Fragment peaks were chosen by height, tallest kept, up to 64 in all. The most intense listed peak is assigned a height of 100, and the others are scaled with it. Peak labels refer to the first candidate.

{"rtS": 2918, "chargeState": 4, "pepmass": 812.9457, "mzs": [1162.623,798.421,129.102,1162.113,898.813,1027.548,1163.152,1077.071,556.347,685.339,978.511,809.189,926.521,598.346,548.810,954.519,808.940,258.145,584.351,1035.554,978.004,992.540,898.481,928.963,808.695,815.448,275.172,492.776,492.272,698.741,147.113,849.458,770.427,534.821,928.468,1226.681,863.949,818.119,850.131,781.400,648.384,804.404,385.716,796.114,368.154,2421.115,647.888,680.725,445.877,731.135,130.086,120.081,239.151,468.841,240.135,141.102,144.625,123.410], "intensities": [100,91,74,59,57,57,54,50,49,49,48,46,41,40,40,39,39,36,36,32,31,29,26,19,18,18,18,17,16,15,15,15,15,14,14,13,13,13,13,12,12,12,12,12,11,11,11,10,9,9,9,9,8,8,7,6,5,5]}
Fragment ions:
m/z 147.113: y1
m/z 275.172: y2
m/z 556.347: y5
m/z 863.949: y14++
m/z 928.468: y15++
m/z 978.004: y16++
m/z 1027.548: y17++
m/z 1077.071: y18++
m/z 1162.113: y20++
m/z 685.339: b6
m/z 798.421: b7
m/z 926.521: b8
m/z 492.272: b9++
m/z 548.810: b10++
m/z 598.346: b11++
m/z 647.888: b12++
m/z 849.458: b22+++
m/z 898.481: b23+++
m/z 954.519: b25+++
m/z 129.102: y1-H2O
m/z 130.086: y1-NH3
m/z 258.145: y2-NH3
m/z 239.151: b2-NH3
m/z 120.081: b2-NH3++
m/z 781.400: b7-NH3
m/z 770.427: a7
m/z 808.695: parent-NH3++++
m/z 492.776: b9++ iso1
m/z 648.384: b12++ iso1
m/z 808.940: parent-NH3++++ iso1
m/z 809.189: parent-NH3++++ iso2
m/z 898.813: b23+++ iso1
m/z 928.963: y15++ iso1
m/z 978.511: y16++ iso1
m/z 1162.623: y20++ iso1
Assignment: VRNSNNLKGIVVVEKTRMSEQYFPALQK
Assignment confidence: high
Alternative assignments: none found
Molecular formula: C143H238N42O42S | Calculated monoisotopic mass: 3247.7500 Da | Precursor mass error: +1.2 ppm | Matched intensity: 77% | Source protein: Fanconi anemia core complex-associated protein 24 (FAAP24, Q9BTP7) | Protein positions: 79-106 | Measured neutral mass: 3247.754 Da | Stretches of unproven order: V1-N6, K15-Y22, P24-A25

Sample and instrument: The sample is from Homo sapiens. The digest was prepared with trypsin. Dissociation method: HCD.